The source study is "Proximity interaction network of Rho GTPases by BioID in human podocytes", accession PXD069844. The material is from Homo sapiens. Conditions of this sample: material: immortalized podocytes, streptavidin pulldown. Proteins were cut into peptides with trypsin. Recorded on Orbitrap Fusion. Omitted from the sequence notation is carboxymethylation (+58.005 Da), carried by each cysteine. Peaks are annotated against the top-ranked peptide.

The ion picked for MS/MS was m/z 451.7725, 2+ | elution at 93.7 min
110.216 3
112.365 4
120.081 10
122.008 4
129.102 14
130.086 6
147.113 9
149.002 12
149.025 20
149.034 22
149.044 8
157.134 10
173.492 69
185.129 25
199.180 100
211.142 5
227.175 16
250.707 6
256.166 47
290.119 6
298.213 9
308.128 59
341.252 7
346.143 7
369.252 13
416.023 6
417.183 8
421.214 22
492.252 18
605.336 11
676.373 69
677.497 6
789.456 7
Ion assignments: 129.10 -> y1-H2O+, 130.09 -> y1-NH3+, 147.11 -> y1+, 157.13 -> int(IA-CO), 185.13 -> int(IA), 199.18 -> a2+, 227.18 -> b2+, 256.17 -> int(ALA), 290.12 -> y2-H2O+, 298.21 -> b3+, 308.13 -> y2+, 346.14 -> int(AIC), 369.25 -> int(IALA), 421.21 -> y3+, 492.25 -> y4+, 605.34 -> y5+, 676.37 -> y6+, 789.46 -> y7+
Possible peptides:
* LIALAICK (confident, 99%)
Calculated mass: 901.5307 Da | Precursor error: -0.3 ppm | Bond coverage: 7 of 7 | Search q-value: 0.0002 | Precursor neutral mass: 901.530 Da | Residues whose order the peaks leave open: none